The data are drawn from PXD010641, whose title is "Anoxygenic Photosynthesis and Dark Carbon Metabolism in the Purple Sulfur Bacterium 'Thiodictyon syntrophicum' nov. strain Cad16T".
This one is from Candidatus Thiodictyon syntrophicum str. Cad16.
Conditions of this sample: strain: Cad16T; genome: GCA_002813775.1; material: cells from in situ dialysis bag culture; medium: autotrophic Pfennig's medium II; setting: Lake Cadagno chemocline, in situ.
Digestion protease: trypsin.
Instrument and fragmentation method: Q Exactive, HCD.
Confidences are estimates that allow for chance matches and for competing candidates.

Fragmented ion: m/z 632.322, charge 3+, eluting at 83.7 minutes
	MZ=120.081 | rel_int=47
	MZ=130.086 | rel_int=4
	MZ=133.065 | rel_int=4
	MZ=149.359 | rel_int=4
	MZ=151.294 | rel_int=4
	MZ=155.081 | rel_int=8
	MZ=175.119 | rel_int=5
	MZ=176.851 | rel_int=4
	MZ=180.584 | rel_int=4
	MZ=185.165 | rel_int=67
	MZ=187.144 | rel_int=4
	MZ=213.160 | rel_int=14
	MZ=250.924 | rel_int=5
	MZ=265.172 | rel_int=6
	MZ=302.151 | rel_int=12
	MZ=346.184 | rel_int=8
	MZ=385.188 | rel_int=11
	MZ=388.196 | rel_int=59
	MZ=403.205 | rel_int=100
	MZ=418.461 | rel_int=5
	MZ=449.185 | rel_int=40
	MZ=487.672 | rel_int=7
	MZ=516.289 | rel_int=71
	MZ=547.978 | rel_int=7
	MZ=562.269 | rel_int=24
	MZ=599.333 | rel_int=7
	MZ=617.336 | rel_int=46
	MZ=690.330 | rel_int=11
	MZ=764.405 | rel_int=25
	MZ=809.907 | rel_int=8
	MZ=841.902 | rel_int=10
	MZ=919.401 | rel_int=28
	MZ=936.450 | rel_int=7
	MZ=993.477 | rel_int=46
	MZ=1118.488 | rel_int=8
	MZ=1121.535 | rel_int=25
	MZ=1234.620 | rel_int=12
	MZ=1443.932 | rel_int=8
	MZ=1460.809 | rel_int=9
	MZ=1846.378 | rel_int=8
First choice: VIPGFM[+15.9949]IQGGDFTLGNGR
Confidence: firm
Lower-ranked matches: n/a
Modified residues: oxidation on M6
Elemental formula: C84H131N23O25S
Calculated mass: 1893.9407 Da
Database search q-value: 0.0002
Source protein: Peptidyl-prolyl cis-trans isomerase (THSYN_07305, A0A2K8U5B8)
Organism: Candidatus Thiodictyon
Marked peaks:
120.081: imm(F)
155.081: int(PG)
175.119: y1
185.165: a2
213.160: b2
302.151: int(PGF)
346.184: y3
403.205: y4
449.185: int(PGFM[+15.9949])
516.289: y5
562.269: int(PGFM[+15.9949]I)
617.336: y6
690.330: int(PGFM[+15.9949]IQ)
764.405: y7
809.907: y16-CH4SO(2+)
841.902: y16(2+)
936.450: y9
993.477: y10
1121.535: y11
1234.620: y12